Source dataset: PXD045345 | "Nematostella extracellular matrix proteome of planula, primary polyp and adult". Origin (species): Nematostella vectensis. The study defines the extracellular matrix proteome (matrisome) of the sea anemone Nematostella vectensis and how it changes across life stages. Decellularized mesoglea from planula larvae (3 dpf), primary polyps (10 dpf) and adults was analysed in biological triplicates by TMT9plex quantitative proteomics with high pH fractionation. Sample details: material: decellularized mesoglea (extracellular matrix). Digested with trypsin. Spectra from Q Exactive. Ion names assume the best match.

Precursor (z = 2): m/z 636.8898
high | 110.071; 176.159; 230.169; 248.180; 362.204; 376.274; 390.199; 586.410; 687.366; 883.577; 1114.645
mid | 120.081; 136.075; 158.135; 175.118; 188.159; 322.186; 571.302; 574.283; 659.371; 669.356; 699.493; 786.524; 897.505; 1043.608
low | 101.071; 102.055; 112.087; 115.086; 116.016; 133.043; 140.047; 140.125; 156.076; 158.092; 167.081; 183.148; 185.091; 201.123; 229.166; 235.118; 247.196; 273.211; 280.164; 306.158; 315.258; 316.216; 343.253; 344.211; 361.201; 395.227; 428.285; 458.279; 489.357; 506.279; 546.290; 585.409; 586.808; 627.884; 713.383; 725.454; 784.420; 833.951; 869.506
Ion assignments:
- y1, 376.27
- y2, 489.36
- y3, 586.41
- y4, 699.49
- y5, 786.52
- y6, 883.58
- b1, 390.20
- b3, 574.28
- b4, 687.37
- b5, 784.42
- b6, 897.51
- b4-H2O, 669.36
- a1, 362.20
- a3, 546.29
- a4, 659.37
- a6, 869.51
- parent-H2O²⁺, 627.88
- int. PS-H2O, 167.08
- int. PS, 185.09
- int. SL, 201.12
- int. PSLP, 395.23
- imm. C(cam), 133.04
- intact tag, 230.17
Leading candidate: [+229.1629]-C[+57.0215]PSLPIK[+229.1629]
P(correct): 0.99
Competing matches: none
Mods: a TMT 6/10/11-plex tag on the N-terminus, carbamidomethylation on C1 and a TMT 6/10/11-plex tag on K7
Molecular formula: C52[13C]8H103N11[15N]2O14S
Calculated mass: 1271.7677 Da
Precursor mass error: -2.1 ppm
Share of listed intensity explained: 65%
Cleavages seen: 6 of 6
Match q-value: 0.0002
Protein match: Sperm-associated antigen 17 (NEMVEDRAFT_v1g220777, A7T172)
Location: 807-813
Protein's organism: Nematostella vectensis
Order not shown by the fragments: none